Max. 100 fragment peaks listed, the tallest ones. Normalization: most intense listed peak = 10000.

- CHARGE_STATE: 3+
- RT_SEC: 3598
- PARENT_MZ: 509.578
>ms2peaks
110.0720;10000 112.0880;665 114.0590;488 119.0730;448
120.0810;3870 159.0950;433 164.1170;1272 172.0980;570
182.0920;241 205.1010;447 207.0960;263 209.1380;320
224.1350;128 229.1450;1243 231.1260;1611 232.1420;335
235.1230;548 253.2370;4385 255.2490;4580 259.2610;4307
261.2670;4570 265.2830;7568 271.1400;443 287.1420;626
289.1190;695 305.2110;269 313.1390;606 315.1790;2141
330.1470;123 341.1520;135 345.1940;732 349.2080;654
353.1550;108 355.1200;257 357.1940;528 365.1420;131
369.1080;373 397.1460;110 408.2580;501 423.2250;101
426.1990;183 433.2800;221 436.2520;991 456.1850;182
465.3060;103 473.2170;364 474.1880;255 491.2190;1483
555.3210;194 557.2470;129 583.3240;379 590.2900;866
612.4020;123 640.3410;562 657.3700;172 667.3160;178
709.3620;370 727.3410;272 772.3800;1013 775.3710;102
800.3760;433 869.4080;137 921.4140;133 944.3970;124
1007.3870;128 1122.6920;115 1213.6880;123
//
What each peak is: y2 +GR (232.1420); y5 +GSD (491.2190); y6 +V (590.2900); y7 +H (727.3410); y9 +GC[+57.0215] (944.3970); b1 +[+304.2071]-M (436.2520); b2 +F (583.3240); b3 +G (640.3410); b4 +C[+57.0215] (800.3760); y3-NH3 (330.1470); y5-H2O (473.2170); y5-NH3 (474.1880); a1 (408.2580); a2 (555.3210); a4 (772.3800); internal GC[+57.0215]H (355.1200); H immonium (110.0720); R-NH3 immonium (112.0880); F immonium (120.0810); tag ion (305.2110)
What it could be:
* [+304.2071]-MFGC[+57.0215]HVGSDGR - 99%
PTMs: a TMTpro tag on the N-terminus and carbamidomethylation on C4
Formula: C57[13C]7H100N18[15N]2O19S2
Monoisotopic mass: 1525.7091 Da
Matched intensity: 35%
Backbone bonds with an ion: 7 of 10
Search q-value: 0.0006

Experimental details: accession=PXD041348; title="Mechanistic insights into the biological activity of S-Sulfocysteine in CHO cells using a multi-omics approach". The sample was obtained from Cricetulus griseus. The sample: run type: fraction series; strain: CHO-K1 GS; material: cells; extract: tryptic peptides, high pH reversed-phase fraction; fraction: fraction 3. The protease used was trypsin. The measurements were made on timsTOF Pro.